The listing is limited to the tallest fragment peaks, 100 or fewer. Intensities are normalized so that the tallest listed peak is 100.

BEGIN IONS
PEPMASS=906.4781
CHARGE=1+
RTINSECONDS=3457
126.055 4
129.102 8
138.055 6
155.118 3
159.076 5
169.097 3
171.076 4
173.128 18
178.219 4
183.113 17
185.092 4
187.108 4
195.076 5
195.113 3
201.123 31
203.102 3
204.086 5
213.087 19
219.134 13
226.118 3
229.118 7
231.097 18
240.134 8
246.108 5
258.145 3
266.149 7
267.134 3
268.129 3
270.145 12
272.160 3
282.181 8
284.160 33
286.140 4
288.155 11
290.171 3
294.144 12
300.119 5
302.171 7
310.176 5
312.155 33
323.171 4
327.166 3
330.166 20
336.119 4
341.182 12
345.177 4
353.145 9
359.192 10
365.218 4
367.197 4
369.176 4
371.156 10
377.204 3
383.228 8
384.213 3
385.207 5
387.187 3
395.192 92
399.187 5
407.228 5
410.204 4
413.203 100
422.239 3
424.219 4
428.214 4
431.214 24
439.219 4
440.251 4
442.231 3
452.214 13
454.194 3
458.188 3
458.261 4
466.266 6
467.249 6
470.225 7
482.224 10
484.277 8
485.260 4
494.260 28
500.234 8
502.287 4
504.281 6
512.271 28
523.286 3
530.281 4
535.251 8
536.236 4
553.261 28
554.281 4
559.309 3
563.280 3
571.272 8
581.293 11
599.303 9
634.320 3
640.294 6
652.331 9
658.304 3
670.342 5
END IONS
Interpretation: ETVTVSASL
Estimated probability: 99%
PTMs: none; Molecular formula: C38H67N9O16; Error: +0.3 ppm; Explained intensity: 35%; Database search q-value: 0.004; Observed mass: 905.471 Da; Stretches of unproven order: E1-T2, S8-L9
Assignments:
m/z 201.123: y2-H2O
m/z 203.102: a2
m/z 219.134: y2
m/z 231.097: b2
m/z 240.134: int VSA-H2O
m/z 246.108: int SAS
m/z 258.145: int VSA
m/z 270.145: int TVS-H2O
m/z 272.160: y3-H2O
m/z 288.155: int TVS
m/z 290.171: y3
m/z 302.171: a3
m/z 330.166: b3
m/z 345.177: int VSAS
m/z 359.192: y4-H2O
m/z 377.204: y4
m/z 413.203: b4-H2O
m/z 431.214: b4
m/z 458.261: y5-H2O
m/z 502.287: a5
m/z 512.271: b5-H2O
m/z 530.281: b5
m/z 559.309: y6-H2O
m/z 599.303: b6-H2O
m/z 670.342: b7-H2O

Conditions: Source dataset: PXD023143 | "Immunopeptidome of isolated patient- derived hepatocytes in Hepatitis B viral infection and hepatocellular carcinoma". The biological material was derived from Homo sapiens. Experimental condition: extract: HLA-I bound peptides (immunoprecipitation). Protease treatment was omitted before the peptides were measured. Instrument: Orbitrap Fusion Lumos (fragmentation by HCD).